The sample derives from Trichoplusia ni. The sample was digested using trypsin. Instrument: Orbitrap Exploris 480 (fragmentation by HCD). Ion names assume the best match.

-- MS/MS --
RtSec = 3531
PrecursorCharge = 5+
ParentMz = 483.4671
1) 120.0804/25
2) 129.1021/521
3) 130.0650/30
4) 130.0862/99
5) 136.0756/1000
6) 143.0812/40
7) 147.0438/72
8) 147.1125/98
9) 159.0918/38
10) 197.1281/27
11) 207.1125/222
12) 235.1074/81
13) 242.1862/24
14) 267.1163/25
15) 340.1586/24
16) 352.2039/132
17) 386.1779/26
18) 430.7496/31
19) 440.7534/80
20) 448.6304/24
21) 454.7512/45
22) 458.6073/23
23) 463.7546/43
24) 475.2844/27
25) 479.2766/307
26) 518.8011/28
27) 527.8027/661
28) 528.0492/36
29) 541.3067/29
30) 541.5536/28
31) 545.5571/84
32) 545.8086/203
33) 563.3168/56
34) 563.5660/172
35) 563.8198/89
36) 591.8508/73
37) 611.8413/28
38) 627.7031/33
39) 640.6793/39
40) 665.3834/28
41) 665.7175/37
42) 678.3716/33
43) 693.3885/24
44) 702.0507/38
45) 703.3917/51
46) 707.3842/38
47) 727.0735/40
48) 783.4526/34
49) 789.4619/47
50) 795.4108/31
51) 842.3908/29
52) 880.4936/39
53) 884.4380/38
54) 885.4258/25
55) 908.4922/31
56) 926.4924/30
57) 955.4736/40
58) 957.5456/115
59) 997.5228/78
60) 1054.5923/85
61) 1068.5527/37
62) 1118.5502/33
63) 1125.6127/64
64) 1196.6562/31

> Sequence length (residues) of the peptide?
22 residues long.

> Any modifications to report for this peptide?
Nope.

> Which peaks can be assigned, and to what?
129.1021 y_1-H2O, 130.0862 y_1-NH3, 136.0756 imm(Y), 143.0812 int. AA, 147.1125 y_1, 159.0918 imm(W), 207.1125 a_2, 235.1074 b_2, 242.1862 y_2-H2O, 352.2039 y_11³⁺, 430.7496 y_9²⁺, 475.2844 y_5, 479.2766 y_10²⁺, 518.8011 y_11-H2O²⁺, 527.8027 y_11²⁺, 591.8508 y_12²⁺, 665.3834 y_18³⁺, 665.7175 y_18³⁺+i, 703.3917 y_19³⁺, 727.0735 y_20³⁺, 789.4619 y_8, 957.5456 y_10, 1054.5923 y_11, 1068.5527 b_20-H2O²⁺

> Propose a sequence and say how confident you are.
YAANNERWIIKPPASARGTGIK [99%]

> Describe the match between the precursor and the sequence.
By calculation the m/z is 483.4678, which means an error of -1.4 ppm.